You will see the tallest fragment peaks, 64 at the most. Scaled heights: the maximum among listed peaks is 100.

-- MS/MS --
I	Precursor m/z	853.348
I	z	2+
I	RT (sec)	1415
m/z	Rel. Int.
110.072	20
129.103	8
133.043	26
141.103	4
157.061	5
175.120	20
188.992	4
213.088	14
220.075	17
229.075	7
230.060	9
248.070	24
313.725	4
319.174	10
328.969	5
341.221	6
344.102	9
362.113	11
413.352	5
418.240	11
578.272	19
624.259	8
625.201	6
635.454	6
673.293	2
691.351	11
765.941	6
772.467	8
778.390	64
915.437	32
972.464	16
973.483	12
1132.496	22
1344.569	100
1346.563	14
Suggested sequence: C(cam)SNPDC(cam)GHSLC(cam)VGSR (99%)
Modified residues: carbamidomethylation on C1, carbamidomethylation on C6 and carbamidomethylation on C11 | Matched intensity: 81% | Bonds covered: 12 of 14 | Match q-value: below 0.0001 | From protein: Isoleucine--tRNA ligase (ileS, A0AA87NP28) | Position in protein: 507-521 | Precursor neutral mass: 1704.681 Da | Order not shown by the fragments: C1-S2, G13-S14
Peaks accounted for:
1344.569 → y12
778.390 → y7
915.437 → y8
133.043 → a1
248.070 → b2
1132.496 → y10
110.072 → imm. H
175.120 → y1
578.272 → y5
220.075 → a2
972.464 → y9
213.088 → PD internal
362.113 → b3
691.351 → y6
418.240 → y4
319.174 → y3
230.060 → b2-H2O
344.102 → b3-H2O
624.259 → y11²⁺

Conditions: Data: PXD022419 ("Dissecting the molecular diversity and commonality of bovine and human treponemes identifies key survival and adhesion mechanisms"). Recorded for this sample: material: cell pellet. Protease: trypsin. The data come from Q Exactive.